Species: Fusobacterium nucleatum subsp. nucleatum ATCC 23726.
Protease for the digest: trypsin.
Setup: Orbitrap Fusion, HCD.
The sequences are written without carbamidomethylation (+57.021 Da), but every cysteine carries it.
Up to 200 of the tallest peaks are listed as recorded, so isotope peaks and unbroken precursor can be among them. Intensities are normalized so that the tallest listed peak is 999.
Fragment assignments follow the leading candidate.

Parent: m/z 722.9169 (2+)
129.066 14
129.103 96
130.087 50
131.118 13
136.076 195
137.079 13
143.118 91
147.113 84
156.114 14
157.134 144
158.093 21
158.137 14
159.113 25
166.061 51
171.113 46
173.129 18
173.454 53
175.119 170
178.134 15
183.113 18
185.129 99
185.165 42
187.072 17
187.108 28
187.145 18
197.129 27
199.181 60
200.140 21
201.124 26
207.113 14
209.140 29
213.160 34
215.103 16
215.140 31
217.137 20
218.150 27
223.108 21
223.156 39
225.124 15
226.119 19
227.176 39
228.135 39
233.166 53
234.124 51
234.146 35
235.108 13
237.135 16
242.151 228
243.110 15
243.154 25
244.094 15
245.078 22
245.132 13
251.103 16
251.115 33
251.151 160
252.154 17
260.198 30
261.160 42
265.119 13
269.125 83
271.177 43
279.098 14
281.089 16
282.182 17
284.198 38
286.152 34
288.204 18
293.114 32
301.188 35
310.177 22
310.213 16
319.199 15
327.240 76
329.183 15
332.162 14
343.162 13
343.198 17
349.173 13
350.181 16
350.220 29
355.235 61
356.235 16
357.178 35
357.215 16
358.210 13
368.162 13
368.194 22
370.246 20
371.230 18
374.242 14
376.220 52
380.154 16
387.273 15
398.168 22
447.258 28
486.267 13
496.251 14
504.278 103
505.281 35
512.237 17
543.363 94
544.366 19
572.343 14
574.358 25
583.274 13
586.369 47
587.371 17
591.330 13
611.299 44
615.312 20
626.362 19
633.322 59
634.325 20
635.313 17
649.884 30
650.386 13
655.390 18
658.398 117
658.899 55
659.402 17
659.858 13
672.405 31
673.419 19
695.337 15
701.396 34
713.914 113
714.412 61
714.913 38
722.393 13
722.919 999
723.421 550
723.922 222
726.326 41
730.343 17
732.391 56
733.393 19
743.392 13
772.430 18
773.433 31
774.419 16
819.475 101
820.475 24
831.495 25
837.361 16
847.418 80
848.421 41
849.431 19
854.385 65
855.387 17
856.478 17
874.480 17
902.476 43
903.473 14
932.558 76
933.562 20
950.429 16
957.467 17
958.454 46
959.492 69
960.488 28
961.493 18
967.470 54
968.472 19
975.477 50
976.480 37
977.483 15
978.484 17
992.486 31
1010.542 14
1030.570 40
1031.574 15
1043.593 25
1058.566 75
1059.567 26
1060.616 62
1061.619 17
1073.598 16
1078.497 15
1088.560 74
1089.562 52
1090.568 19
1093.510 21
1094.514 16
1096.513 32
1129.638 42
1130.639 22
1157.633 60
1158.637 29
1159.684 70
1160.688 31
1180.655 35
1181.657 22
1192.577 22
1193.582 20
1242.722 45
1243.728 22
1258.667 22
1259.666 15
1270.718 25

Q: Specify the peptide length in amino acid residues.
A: Length: 12 residues.

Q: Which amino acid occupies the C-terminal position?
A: Arginine, R.

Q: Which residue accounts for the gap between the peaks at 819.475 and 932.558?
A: The interval measures 113.083 and matches leucine or isoleucine (L/I), residue mass 113.084.

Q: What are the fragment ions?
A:
  175.119 y1
  288.204 y2
  387.273 y3
  543.363 y5
  672.405 y6
  819.475 y7
  932.558 y8
  1060.616 y9
  1159.684 y10
  658.398 y11 2+
  286.152 b2
  626.362 b5
  773.433 b6
  902.476 b7
  959.492 b8
  1058.566 b9
  1157.633 b10
  1270.718 b11
  158.093 y1-NH3
  271.177 y2-NH3
  370.246 y3-NH3
  1043.593 y9-NH3
  649.884 y11-NH3 2+
  269.125 b2-NH3
  368.194 b3-NH3
  496.251 b4-NH3
  874.480 a7
  1030.570 a9
  1129.638 a10
  1242.722 a11
  713.914 parent-H2O 2+
  722.919 parent 2+
  544.366 y5 isotope
  650.386 y11-NH3 2+ isotope
  658.899 y11 2+ isotope
  659.402 y11 2+ 2nd isotope
  714.412 parent-H2O 2+ isotope
  714.913 parent-H2O 2+ 2nd isotope
  723.421 parent 2+ isotope
  723.922 parent 2+ 2nd isotope
  820.475 y7 isotope
  903.473 b7 isotope
  933.562 y8 isotope
  960.488 b8 isotope
  961.493 b8 2nd isotope
  1031.574 a9 isotope
  1059.567 b9 isotope
  1061.619 y9 isotope
  1130.639 a10 isotope
  1158.637 b10 isotope
  1160.688 y10 isotope
  1243.728 a11 isotope

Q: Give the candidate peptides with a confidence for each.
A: ERVQLFEGVVIR (confident, 99%)

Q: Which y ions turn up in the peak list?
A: y1, y2, y3, y5, y6, y7, y8, y9, y10 and y11.

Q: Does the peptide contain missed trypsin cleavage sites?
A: Count: 1. Location: after R2.